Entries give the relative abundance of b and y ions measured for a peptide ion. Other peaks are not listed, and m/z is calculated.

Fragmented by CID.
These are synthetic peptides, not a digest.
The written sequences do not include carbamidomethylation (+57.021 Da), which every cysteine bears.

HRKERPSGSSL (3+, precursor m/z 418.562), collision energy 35
BEGIN PEAKS
132.102, 11 y1;
147.587, 1 b2²⁺;
211.635, 1 b3²⁺;
219.134, 11 y2;
276.156, 2 b4²⁺;
294.167, 1 b2;
306.166, 1 y3;
352.190, 1 y7²⁺;
354.207, 5 b5²⁺;
363.187, 9 y4;
402.733, 2 b6²⁺;
422.262, 1 b3;
446.249, 1 b7²⁺;
450.219, 4 y5;
474.760, 6 b8²⁺;
480.759, 1 y9²⁺;
518.276, 19 b9²⁺;
547.272, 9 y6;
551.305, 1 b4;
558.810, 1 y10²⁺;
561.792, 100 b10²⁺;
703.373, 1 y7;
707.406, 1 b5;
832.416, 1 y8;
960.511, 1 y9
END PEAKS

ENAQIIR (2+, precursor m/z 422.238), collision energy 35
BEGIN PEAKS
175.119, 56 y1;
244.093, 4 b2;
265.176, 2 y4²⁺;
288.203, 100 y2;
300.695, 10 y5²⁺;
315.130, 3 b3;
357.716, 11 y6²⁺;
401.287, 81 y3;
443.188, 1 b4;
529.346, 24 y4;
556.273, 2 b5;
600.383, 18 y5;
669.357, 3 b6;
714.426, 1 y6
END PEAKS

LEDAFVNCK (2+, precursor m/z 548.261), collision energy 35
BEGIN PEAKS
243.134, 24 b2;
307.143, 5 y2;
334.165, 2 y5²⁺;
358.161, 14 b3;
421.186, 32 y3;
427.197, 1 y7²⁺;
429.198, 13 b4;
491.719, 2 y8²⁺;
520.255, 33 y4;
576.266, 15 b5;
667.323, 32 y5;
675.335, 18 b6;
738.360, 15 y6;
789.378, 2 b7;
853.387, 100 y7;
949.408, 3 b8;
982.430, 5 y8
END PEAKS

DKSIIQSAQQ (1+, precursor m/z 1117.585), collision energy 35
BEGIN PEAKS
331.161, 1 b3;
346.172, 1 y3;
433.204, 2 y4;
444.245, 2 b4;
557.329, 8 b5;
561.263, 13 y5;
674.347, 14 y6;
685.388, 23 b6;
772.420, 17 b7;
787.431, 5 y7;
843.457, 45 b8;
874.463, 6 y8;
971.516, 100 b9;
1002.558, 37 y9
END PEAKS

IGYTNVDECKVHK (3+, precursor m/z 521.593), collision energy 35
BEGIN PEAKS
147.113, 1 y1;
171.113, 6 b2;
192.124, 1 y3²⁺;
256.171, 1 y4²⁺;
284.172, 1 y2;
334.176, 3 b3;
336.187, 2 y5²⁺;
383.240, 2 y3;
400.708, 3 y6²⁺;
435.224, 2 b4;
458.221, 2 y7²⁺;
507.755, 2 y8²⁺;
511.335, 1 y4;
549.267, 1 b5;
564.777, 11 y9²⁺;
590.769, 1 b10²⁺;
615.301, 35 y10²⁺;
640.303, 1 b11²⁺;
648.335, 1 b6;
671.366, 1 y5;
696.832, 100 y11²⁺;
708.832, 8 b12²⁺;
725.343, 86 y12²⁺;
763.362, 2 b7;
800.408, 2 y6;
892.405, 1 b8;
915.435, 1 y7;
1014.504, 1 y8;
1052.435, 1 b9;
1128.547, 1 y9;
1180.530, 1 b10;
1279.599, 1 b11
END PEAKS

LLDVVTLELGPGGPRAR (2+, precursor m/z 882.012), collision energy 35
BEGIN PEAKS
246.156, 1 y2;
342.202, 4 b3;
384.217, 1 y8²⁺;
402.257, 1 y3;
440.759, 8 y9²⁺;
441.271, 8 b4;
499.310, 1 y4;
505.281, 1 y10²⁺;
540.339, 2 b5;
556.331, 2 y5;
561.823, 2 y11²⁺;
612.346, 5 y12²⁺;
613.353, 2 y6;
641.387, 2 b6;
661.881, 2 y13²⁺;
710.406, 5 y7;
711.415, 100 y14²⁺;
754.471, 1 b7;
767.427, 8 y8;
768.928, 20 y15²⁺;
825.470, 3 y16²⁺;
883.513, 1 b8;
996.598, 1 b9;
1009.554, 3 y10;
1053.619, 1 b10;
1122.638, 2 y11;
1150.672, 1 b11;
1207.693, 9 b12;
1223.686, 3 y12;
1264.715, 1 b13;
1322.754, 1 y13;
1361.767, 1 b14;
1421.822, 1 y14;
1517.869, 2 b15;
1536.849, 1 y15;
1588.906, 4 b16
END PEAKS

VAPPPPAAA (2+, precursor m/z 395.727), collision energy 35
BEGIN PEAKS
161.092, 36 y2;
171.113, 40 b2;
232.129, 4 y3;
268.166, 8 b3;
329.182, 36 y4;
365.218, 89 b4;
426.235, 100 y5;
462.271, 37 b5;
523.287, 10 y6;
620.340, 84 y7;
630.361, 98 b7;
691.377, 1 y8;
701.398, 62 b8
END PEAKS

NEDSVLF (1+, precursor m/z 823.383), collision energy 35
BEGIN PEAKS
244.093, 4 b2;
279.170, 2 y2;
359.120, 10 b3;
378.239, 1 y3;
446.152, 8 b4;
465.271, 3 y4;
545.220, 84 b5;
580.298, 15 y5;
658.304, 100 b6;
709.340, 4 y6
END PEAKS